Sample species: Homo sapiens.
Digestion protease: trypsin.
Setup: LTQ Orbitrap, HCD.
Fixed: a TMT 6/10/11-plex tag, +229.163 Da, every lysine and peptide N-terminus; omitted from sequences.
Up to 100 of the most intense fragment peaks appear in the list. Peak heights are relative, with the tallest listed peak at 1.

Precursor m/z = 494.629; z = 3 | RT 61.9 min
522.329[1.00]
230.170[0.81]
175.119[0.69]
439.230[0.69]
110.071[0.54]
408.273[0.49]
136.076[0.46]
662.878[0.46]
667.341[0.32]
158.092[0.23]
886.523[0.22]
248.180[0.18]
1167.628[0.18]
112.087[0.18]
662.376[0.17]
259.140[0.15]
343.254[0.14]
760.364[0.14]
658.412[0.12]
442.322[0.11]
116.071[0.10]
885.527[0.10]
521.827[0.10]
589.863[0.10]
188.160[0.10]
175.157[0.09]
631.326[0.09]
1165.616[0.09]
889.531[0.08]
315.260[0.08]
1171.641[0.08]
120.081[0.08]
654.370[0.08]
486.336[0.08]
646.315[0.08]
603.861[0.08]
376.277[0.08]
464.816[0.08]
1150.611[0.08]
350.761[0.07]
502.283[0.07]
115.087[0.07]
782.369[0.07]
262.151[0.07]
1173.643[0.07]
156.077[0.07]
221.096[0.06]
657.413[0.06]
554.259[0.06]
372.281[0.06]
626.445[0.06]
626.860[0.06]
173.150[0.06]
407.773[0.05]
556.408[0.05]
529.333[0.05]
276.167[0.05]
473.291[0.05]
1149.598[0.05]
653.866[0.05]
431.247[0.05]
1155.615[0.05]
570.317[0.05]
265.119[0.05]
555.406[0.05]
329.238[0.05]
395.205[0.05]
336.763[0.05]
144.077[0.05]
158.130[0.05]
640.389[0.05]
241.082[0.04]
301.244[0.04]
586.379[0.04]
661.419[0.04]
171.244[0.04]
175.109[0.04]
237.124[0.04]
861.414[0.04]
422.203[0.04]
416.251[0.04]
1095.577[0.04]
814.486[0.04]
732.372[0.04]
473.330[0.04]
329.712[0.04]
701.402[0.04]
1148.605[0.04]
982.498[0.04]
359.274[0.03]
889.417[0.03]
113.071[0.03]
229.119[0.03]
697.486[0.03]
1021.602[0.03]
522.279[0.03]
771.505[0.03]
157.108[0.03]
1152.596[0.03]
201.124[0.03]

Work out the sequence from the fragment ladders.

The precursor at m/z 494.629 with charge 3+ has a neutral mass of 1480.865 Da.

From the C-terminus, the y series, with water plus one proton (19.018) as its origin:
y1 175.119: +156.101 = R
y2 276.167: +101.048 = T
y3 439.230: +163.063 = Y
y4 554.259: +115.029 = D
y5 667.341: +113.082 = L/I
y6 782.369: +115.028 = D
Subtract the last y ion from the whole peptide (MH+): 699.50 = tentatively K(+229.16) + L/I, after taking off the terminal +229.16, order unknown

Sequence with mass gaps: {699.50}DLDYTR. I and L are not distinguished.

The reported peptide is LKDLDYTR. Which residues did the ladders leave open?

699.50 Da is [TMT6plex]-LK[TMT6plex], whose residues add up to 699.505.
Peptide mass: 1480.866 Da (calculated).

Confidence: high, 99%
Ion assignments:
112.087	R-NH3 immonium
136.076	Y immonium
157.108	y1-H2O
158.092	y1-NH3
175.119	y1
201.124	internal DL-CO
229.119	internal DL
230.170	tag ion
237.124	internal YT-CO
259.140	y2-NH3
265.119	internal YT
276.167	y2
315.260	a1
343.254	b1
350.761	b2²⁺
408.273	b3²⁺
422.203	y3-NH3
439.230	y3
464.816	b4²⁺
473.291	internal KD
522.329	b5²⁺
554.259	y4
570.317	y7²⁺
586.379	internal KDL
603.861	b6²⁺
667.341	y5
701.402	internal KDLD
782.369	y6